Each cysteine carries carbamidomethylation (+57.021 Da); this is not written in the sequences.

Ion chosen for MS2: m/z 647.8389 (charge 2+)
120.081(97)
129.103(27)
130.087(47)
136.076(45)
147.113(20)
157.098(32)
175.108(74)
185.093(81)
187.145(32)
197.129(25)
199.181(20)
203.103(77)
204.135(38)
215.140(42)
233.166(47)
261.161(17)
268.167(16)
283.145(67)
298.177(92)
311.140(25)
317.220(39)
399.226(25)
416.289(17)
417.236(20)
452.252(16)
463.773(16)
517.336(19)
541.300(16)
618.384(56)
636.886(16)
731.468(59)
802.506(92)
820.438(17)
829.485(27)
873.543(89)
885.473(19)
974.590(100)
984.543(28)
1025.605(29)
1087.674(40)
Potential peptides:
#1 FYVDLAYIYK (highly likely, 90%)
Elemental formula: C66H91N11O16
Precursor mass error: -1.0 ppm
Share of listed intensity explained: 24%
Precursor neutral mass: 1293.663 Da
Fragment assignments:
147.113,y1
885.473,y7
984.543,y8
311.140,b2
129.103,y1-H2O
130.087,y1-NH3
283.145,a2
399.226,internal VDLA
120.081,F immonium
136.076,Y immonium

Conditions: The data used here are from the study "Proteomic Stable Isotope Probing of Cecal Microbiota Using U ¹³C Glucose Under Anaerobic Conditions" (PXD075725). Experimental condition: organism: mouse cecal microbiota; treatment: 100% U-13C glucose labelling; medium: deoxygenated M9 medium with 0.3 g/L sodium thioglycolate; setting: anaerobic incubation. Proteins were digested with trypsin. The instrument in this experiment was Orbitrap Fusion Lumos; ions were fragmented by HCD.